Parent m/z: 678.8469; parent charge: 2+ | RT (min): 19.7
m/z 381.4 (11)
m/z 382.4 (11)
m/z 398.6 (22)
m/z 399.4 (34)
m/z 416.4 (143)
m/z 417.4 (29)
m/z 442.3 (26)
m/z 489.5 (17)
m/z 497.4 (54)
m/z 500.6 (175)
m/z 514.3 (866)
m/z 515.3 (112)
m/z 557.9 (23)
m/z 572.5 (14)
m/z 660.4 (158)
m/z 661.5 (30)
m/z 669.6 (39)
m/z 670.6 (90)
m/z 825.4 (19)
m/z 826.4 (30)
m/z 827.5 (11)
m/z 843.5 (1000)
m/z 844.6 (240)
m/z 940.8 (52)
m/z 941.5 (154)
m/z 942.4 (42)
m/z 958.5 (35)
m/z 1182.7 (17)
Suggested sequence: RIEDPSQDQLR, very strong
Monoisotopic mass: 1355.6793 Da | Explained intensity: 78% | Cleavages seen: 3 of 10 | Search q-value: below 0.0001 | Precursor neutral mass: 1355.679 Da | Order not fixed by the main ion series: R1-E3, P5-D8, Q9-R11
Explained peaks: [(843.5, "y7"), (514.3, "b4"), (844.6, "y7 iso1"), (941.5, "b8"), (416.4, "y3"), (515.3, "b4 iso1"), (497.4, "b4-NH3"), (942.4, "b8 iso1"), (958.5, "y8"), (417.4, "y3 iso1"), (381.4, "b3-H2O")]

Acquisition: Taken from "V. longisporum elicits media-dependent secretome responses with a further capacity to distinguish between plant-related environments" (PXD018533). The analysed material came from Verticillium longisporum. Supernatant proteins precipitated with TCA/acetone, separated by 12% SDS-PAGE, lanes cut into ten slices, in-gel trypsin digestion; C18 PepMap nano-LC with LTQ Velos Pro MS/MS; Proteome Discoverer Sequest/Mascot search, spectral counting. Enzyme used for proteolysis: trypsin. Spectra from LTQ Orbitrap Velos, fragmentation method CID. Expect fragment mass errors of up to 0.5 m/z.